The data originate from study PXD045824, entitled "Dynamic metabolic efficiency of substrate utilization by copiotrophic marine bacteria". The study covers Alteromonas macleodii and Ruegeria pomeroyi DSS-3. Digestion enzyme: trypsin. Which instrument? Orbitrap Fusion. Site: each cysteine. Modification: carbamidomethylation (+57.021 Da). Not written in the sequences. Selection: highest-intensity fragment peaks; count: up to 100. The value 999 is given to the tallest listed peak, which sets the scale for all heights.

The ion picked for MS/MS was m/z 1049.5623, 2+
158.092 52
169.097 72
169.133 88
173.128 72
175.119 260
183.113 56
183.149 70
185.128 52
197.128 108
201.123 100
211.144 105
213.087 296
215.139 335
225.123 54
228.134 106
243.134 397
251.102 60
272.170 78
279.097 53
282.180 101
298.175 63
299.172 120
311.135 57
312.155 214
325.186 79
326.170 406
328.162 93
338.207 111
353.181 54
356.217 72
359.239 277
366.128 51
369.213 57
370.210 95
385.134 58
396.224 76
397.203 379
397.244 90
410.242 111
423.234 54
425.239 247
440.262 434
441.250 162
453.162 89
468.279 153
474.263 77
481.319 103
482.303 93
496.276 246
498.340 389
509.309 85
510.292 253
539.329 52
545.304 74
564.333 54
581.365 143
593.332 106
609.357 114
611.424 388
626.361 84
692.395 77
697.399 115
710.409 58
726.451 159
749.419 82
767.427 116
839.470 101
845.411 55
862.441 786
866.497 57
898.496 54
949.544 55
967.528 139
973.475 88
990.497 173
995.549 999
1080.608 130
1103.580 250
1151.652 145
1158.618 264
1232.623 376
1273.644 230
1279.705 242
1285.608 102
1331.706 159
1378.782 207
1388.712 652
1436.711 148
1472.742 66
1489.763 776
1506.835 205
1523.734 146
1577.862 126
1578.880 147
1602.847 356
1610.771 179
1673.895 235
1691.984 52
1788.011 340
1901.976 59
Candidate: VPDLALTGVELQPGYADLAR (high, 99%)
Modifications: none
Precursor error: -0.3 ppm
Cleavages seen: 15 of 19
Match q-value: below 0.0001
Source protein: Methyltransferase small domain-containing protein (SPO0321, Q5LXB3)
Stretches of unproven order: V1-P2, P13-Y15, L18-A19
Explained peaks:
175.119: y1 +R
359.239: y3 +LA
474.263: y4 +D
545.304: y5 +A
862.441: y8 +PGY
990.497: y9 +Q
1103.580: y10 +L
1232.623: y11 +E
1331.706: y12 +V
1388.712: y13 +G
1489.763: y14 +T
1602.847: y15 +L
1673.895: y16 +A
1901.976: y18 +DL
197.128: b2 +VP
312.155: b3 +D
425.239: b4 +L
496.276: b5 +A
609.357: b6 +L
710.409: b7 +T
767.427: b8 +G
866.497: b9 +V
158.092: y1-NH3
845.411: y8-NH3
973.475: y9-NH3
1472.742: y14-NH3
692.395: b7-H2O
749.419: b8-H2O
169.133: a2
397.244: a4
468.279: a5
581.365: a6
185.128: LA internal
213.087: PD internal
215.139: LT internal
225.123: EL-H2O internal
243.134: EL internal
326.170: PDL internal
396.224: LQPG internal
510.292: PDLAL internal